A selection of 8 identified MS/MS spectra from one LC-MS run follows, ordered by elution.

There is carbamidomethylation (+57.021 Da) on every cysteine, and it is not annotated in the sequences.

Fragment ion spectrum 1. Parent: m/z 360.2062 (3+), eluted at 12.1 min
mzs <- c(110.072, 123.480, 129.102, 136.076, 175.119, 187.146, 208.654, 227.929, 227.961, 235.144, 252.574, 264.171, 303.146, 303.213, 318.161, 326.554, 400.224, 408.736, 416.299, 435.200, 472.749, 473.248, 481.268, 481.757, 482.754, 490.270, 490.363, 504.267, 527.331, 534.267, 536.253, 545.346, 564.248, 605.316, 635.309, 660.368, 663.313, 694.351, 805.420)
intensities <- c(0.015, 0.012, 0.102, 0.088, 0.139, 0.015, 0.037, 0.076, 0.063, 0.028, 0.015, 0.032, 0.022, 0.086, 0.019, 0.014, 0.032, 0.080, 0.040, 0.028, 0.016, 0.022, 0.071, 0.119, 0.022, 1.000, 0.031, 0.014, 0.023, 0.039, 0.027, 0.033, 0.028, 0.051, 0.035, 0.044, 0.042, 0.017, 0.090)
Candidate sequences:
1. VYRDELKR (confidence 99%)
Elemental formula: C47H79N15O14 | Precursor error: +3.4 ppm | Backbone bonds with an ion: 7 of 7
Ion assignments: 490.270 -> y7(2+) | 175.119 -> y1 | 481.757 -> y7-NH3(2+) | 136.076 -> immonium Y | 303.213 -> y2 | 408.736 -> y6(2+) | 481.268 -> y7-H2O(2+) | 660.368 -> y5 | 663.313 -> b5 | 416.299 -> y3 | 534.267 -> b4 | 208.654 -> y3(2+) | 545.346 -> y4 | 264.171 -> y4-H2O(2+) | 400.224 -> y6-NH3(2+) | 435.200 -> int. YRD | 235.144 -> a2 | 527.331 -> y4-H2O

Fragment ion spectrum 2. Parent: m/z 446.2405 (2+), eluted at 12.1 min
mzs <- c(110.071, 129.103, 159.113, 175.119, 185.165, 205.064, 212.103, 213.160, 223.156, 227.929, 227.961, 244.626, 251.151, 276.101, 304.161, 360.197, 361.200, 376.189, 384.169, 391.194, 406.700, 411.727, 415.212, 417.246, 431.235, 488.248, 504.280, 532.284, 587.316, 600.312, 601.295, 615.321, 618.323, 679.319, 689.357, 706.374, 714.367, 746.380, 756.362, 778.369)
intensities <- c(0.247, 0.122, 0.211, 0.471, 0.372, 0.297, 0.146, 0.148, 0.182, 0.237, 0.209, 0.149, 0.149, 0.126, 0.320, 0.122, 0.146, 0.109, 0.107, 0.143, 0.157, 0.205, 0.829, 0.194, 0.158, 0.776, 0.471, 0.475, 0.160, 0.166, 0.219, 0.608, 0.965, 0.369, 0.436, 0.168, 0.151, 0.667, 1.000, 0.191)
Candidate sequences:
1. LVM(+15.99)TAANR (confidence 99%)
Elemental formula: C36H66N12O12S | Precursor error: +2.3 ppm | Backbone bonds with an ion: 5 of 7
Ion assignments: 615.321 -> y6-CH4SO | 532.284 -> b5 | 175.119 -> y1 | 185.165 -> a2 | 679.319 -> y6 | 431.235 -> y4 | 213.160 -> b2 | 360.197 -> b3
Likely also present: M(+15.99)GANSLER [z=2] - 205.064 -> b2 | 276.101 -> b3 | 304.161 -> y2 | 417.246 -> y3 | 504.280 -> y4 | 618.323 -> y5 | 689.357 -> y6 | 746.380 -> y7

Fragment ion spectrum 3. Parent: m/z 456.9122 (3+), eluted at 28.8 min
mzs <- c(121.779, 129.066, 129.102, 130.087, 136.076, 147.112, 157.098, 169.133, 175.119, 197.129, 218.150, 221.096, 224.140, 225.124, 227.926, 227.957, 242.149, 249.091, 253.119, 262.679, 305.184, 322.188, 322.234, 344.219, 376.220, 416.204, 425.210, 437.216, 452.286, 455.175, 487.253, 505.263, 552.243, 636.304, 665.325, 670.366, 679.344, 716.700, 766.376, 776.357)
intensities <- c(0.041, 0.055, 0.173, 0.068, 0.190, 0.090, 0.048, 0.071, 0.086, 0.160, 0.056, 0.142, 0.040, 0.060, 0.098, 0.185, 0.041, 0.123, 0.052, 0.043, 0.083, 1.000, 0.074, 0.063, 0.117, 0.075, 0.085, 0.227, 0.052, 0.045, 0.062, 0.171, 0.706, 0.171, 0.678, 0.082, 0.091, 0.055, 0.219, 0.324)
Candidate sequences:
1. QLKVTYMEASAK (confidence 99%)
Elemental formula: C60H101N15O19S | Precursor error: +2.1 ppm | Backbone bonds with an ion: 7 of 11
Ion assignments: 136.076 -> immonium Y | 129.102 -> y1-H2O | 505.263 -> y5 | 636.304 -> y6 | 376.220 -> y4 | 147.112 -> y1 | 305.184 -> y3 | 130.087 -> y1-NH3 | 487.253 -> y5-H2O | 225.124 -> b2-NH3 | 218.150 -> y2 | 452.286 -> b4-NH3 | 242.149 -> b2 | 224.140 -> b2-H2O

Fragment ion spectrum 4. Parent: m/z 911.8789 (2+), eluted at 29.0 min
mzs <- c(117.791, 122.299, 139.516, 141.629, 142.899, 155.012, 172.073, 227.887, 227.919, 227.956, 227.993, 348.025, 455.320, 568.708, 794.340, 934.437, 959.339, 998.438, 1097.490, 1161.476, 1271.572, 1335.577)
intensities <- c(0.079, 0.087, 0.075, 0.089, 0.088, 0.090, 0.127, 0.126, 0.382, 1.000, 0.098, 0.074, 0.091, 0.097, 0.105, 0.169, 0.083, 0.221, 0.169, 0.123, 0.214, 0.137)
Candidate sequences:
1. GNMGQSSYGFANSAM(+15.99)ER (confidence 90%)
Elemental formula: C73H111N23O28S2 | Precursor error: +1.2 ppm | Backbone bonds with an ion: 4 of 16
Ion assignments: 998.438 -> y9 | 1271.572 -> y12-CH4SO | 934.437 -> y9-CH4SO | 1335.577 -> y12 | 172.073 -> b2 | 794.340 -> y7

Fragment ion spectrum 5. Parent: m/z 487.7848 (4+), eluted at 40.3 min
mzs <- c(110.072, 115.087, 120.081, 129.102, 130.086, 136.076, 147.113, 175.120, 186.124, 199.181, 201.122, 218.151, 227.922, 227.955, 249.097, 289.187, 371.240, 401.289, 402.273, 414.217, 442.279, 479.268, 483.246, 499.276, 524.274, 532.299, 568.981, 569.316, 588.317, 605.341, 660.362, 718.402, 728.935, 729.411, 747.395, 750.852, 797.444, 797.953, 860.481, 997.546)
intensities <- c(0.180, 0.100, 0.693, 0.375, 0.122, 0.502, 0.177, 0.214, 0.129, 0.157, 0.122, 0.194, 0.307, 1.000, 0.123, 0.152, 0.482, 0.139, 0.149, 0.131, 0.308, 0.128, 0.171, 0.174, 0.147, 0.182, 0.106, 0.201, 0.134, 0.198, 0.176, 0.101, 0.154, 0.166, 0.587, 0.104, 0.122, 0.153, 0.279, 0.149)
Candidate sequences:
1. ILQHFALKHLSSGDLLR (confidence 90%)
Elemental formula: C89H146N26O23 | Precursor error: +2.4 ppm | Backbone bonds with an ion: 7 of 16
Ion assignments: 120.081 -> immonium F | 747.395 -> y7 | 860.481 -> y8 | 175.120 -> y1 | 110.072 -> immonium H | 660.362 -> y6 | 499.276 -> y9(2+) | 199.181 -> a2 | 797.953 -> y14(2+)+i | 997.546 -> y9 | 401.289 -> y3 | 797.444 -> y14(2+)

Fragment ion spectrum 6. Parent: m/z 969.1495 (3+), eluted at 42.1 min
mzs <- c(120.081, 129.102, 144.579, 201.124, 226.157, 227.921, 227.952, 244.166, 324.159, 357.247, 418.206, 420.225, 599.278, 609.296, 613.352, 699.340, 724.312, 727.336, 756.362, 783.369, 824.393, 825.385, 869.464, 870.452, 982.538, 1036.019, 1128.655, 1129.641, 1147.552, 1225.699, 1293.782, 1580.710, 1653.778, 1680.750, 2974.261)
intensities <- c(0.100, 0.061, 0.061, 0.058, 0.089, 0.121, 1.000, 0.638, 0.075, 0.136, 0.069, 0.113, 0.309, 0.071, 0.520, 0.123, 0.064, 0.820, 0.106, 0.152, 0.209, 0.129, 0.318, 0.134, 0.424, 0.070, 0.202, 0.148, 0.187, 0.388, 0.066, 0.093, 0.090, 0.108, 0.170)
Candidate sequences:
1. (+42.01)-AEAERQPPPESSEETPPATQNFIIPK (confidence 90%)
Elemental formula: C127H197N33O45 | Precursor error: +4.3 ppm | Backbone bonds with an ion: 8 of 25
Ion assignments: 727.336 -> b6 | 244.166 -> y2 | 613.352 -> y11(2+) | 1225.699 -> y11 | 599.278 -> b5 | 824.393 -> b7 | 1128.655 -> y10 | 1147.552 -> b10 | 357.247 -> y3 | 699.340 -> a6 | 420.225 -> int. QPPP | 1680.750 -> b15 | 120.081 -> immonium F | 226.157 -> y2-H2O | 324.159 -> int. PPE | 609.296 -> int. PPATQN | 129.102 -> y1-H2O

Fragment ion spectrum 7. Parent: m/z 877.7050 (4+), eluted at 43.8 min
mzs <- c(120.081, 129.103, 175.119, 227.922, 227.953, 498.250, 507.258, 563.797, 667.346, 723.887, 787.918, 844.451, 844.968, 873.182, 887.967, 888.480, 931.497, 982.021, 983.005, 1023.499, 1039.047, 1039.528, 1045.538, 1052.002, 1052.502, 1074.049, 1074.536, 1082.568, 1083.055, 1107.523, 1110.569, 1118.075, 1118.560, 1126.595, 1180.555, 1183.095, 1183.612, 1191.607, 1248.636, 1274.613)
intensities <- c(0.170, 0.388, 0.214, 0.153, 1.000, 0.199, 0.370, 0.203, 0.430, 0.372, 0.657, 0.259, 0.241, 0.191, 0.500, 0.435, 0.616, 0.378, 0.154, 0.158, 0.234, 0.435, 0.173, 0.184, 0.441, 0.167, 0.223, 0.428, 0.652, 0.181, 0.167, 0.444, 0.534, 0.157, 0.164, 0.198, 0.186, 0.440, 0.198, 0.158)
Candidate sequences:
1. LDKFAAEHTIFASNTSSLQITSIANATTRQDR (confidence 90%)
Elemental formula: C150H243N45O52 | Precursor error: +4.4 ppm | Backbone bonds with an ion: 13 of 31
Ion assignments: 787.918 -> y14(2+) | 931.497 -> y17(2+) | 887.967 -> y16(2+) | 1118.075 -> y21(2+) | 1191.607 -> y22(2+) | 667.346 -> y12(2+) | 1082.568 -> y20(2+) | 982.021 -> y18(2+) | 723.887 -> y13(2+) | 507.258 -> b9(2+) | 844.451 -> y15(2+) | 1039.047 -> y19(2+) | 175.119 -> y1 | 563.797 -> b10(2+) | 498.250 -> b9-H2O(2+) | 1183.095 -> y22-NH3(2+) | 120.081 -> immonium F | 1074.049 -> y20-NH3(2+) | 1126.595 -> b10

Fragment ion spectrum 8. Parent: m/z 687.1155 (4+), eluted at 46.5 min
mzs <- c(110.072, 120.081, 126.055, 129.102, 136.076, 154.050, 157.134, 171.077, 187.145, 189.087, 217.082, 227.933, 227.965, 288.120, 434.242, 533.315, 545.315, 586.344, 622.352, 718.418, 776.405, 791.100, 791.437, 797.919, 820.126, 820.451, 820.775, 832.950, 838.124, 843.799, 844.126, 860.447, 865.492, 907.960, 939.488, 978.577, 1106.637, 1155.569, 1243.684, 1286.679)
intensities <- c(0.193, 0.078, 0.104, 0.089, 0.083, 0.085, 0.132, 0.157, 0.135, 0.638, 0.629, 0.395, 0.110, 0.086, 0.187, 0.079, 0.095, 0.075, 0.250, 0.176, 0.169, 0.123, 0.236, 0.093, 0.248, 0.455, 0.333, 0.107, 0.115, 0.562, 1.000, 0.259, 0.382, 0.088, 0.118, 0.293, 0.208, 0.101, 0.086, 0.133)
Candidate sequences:
1. SEASGIRLPEDFSIHQIFGKVTSAR (confidence 90%)
Elemental formula: C121H193N35O38 | Precursor error: +3.0 ppm | Backbone bonds with an ion: 10 of 24
Ion assignments: 844.126 -> y23(3+)+i | 189.087 -> a2 | 217.082 -> b2 | 843.799 -> y23(3+) | 865.492 -> y8 | 978.577 -> y9 | 622.352 -> y11(2+) | 820.126 -> y22(3+) | 791.437 -> y21(3+)+i | 1106.637 -> y10 | 110.072 -> immonium H | 434.242 -> y4 | 718.418 -> y7 | 791.100 -> y21(3+) | 1155.569 -> b11 | 545.315 -> y10-NH3(2+) | 1243.684 -> y11 | 288.120 -> b3 | 120.081 -> immonium F

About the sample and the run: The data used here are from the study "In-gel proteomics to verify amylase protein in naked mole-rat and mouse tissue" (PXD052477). The study covers Mus musculus and Heterocephalus glaber. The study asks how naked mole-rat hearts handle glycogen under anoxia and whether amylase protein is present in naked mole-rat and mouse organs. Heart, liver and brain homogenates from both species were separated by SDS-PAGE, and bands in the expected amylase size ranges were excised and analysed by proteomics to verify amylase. Recorded for this sample: extract: in-gel tryptic digest. Protease: trypsin. Acquisition: HCD on Orbitrap Exploris 480.